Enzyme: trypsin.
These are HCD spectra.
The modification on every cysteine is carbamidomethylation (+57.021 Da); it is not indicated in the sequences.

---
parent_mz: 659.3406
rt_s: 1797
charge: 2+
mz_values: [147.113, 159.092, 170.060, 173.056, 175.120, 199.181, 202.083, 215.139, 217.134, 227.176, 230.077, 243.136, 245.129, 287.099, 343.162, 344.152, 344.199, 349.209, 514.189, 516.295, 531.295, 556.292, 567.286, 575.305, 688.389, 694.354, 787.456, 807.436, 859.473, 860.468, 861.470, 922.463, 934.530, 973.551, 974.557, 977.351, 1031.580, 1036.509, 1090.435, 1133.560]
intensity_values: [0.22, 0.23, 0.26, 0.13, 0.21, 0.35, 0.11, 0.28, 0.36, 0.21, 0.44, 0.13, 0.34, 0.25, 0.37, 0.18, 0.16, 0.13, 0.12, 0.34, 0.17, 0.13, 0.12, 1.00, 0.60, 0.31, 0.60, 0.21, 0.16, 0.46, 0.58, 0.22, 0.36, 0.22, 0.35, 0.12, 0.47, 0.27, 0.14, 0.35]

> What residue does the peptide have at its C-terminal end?
K (lysine).

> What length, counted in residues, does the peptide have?
Peptide length = 12 residues.

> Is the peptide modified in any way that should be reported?
No, none to report.

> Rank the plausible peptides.
DGNPFVLPETTK, probability 99%

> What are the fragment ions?
y1 147.11
y3 349.21
y5 575.31
y6 688.39
y7 787.46
y8 934.53
y9 1031.58
y9^2 516.30
b2 173.06
b3 287.10
b5-17 514.19
int PFV 344.20
Probably co-isolated: WPNDLYLQDR (2+, m/z 660.32): y1 175.12, y5 694.35, y6 807.44, y7 922.46, y8 1036.51, y9 1133.56